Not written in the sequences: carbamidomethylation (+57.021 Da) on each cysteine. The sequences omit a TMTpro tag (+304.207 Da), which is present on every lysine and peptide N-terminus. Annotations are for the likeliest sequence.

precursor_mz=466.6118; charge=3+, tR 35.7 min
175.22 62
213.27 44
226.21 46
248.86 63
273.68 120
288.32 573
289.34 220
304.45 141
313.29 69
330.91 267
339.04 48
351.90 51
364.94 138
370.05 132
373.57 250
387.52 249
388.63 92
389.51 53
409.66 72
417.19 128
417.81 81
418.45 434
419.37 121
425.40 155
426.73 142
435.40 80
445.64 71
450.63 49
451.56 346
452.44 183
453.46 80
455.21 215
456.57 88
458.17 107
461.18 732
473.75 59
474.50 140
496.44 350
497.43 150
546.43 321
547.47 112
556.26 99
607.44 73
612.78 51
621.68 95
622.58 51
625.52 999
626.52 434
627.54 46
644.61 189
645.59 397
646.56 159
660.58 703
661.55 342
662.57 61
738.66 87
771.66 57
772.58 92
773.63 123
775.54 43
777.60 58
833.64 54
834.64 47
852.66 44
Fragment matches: 175.22 is y1; 288.32 is y2; 425.40 is y3; 213.27 is y3^2; 496.44 is y4; 248.86 is y4^2; 625.52 is y5; 313.29 is y5^2; 738.66 is y6; 370.05 is y6^2; 852.66 is y7; 426.73 is y7^2; 418.45 is b1; 546.43 is b2; 660.58 is b3; 773.63 is b4; 387.52 is b4^2; 556.26 is b7^2; 607.44 is y5-H2O; 304.45 is y5-H2O^2; 419.37 is b1 13C; 497.43 is y4 13C; 547.47 is b2 13C; 626.52 is y5 13C; 661.55 is b3 13C
Candidates, best first:
1. LQNIEAHLR | 0.99
Molecular formula: C55[13C]7H105N17[15N]2O17
Monoisotopic mass: 1396.8111 Da
Precursor error: +1.7 ppm
Bond coverage: 8 of 8
Taxon: Homo sapiens

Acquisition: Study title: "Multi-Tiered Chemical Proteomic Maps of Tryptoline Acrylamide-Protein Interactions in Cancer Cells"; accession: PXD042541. The sample material stems from Homo sapiens. Recorded for this sample: strain: Ramos; material: cells. Cleavage enzyme: trypsin. Fragmentation technique: CID. Fragment tolerance: 0.5 m/z.